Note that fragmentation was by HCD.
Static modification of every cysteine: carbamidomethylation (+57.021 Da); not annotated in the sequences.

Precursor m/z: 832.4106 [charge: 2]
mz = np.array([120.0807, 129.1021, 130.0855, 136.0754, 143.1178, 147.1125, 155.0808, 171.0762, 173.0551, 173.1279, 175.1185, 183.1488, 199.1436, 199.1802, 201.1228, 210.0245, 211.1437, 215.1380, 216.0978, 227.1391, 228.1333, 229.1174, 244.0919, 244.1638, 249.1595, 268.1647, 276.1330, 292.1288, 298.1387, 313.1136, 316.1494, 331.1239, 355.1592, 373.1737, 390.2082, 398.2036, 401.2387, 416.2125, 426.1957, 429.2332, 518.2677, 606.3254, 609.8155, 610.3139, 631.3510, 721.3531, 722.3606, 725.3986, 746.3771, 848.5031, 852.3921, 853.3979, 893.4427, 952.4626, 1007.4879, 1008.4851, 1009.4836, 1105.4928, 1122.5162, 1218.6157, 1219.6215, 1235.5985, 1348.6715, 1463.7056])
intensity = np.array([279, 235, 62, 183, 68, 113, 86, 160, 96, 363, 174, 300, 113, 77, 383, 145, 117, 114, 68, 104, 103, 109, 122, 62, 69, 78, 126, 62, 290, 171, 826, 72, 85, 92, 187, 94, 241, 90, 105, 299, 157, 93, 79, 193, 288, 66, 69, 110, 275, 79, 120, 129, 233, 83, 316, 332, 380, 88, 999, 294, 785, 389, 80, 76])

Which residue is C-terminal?
R, arginine.

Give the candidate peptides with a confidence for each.
1. LSDLIDNFDIQSQR [0.90]

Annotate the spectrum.
175.1185 y1, 390.2082 y3, 518.2677 y4, 631.3510 y5, 746.3771 y6, 893.4427 y7, 1007.4879 y8, 1122.5162 y9, 1235.5985 y10, 1348.6715 y11, 1463.7056 y12, 201.1228 b2, 316.1494 b3, 429.2332 b4, 1105.4928 y9-NH3, 298.1387 b3-H2O, 173.1279 a2, 401.2387 a4, 216.0978 int(QS), 229.1174 int(DL), 120.0807 imm(F), 1008.4851 y8 isotope, 1009.4836 y8 2nd isotope

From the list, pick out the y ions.
y1, y3, y4, y5, y6, y7, y8, y9, y10, y11 and y12.

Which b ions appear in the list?
b2, b3 and b4.

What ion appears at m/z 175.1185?
That's y1 at m/z 175.1185, in other words the last residue (R), charge 1+.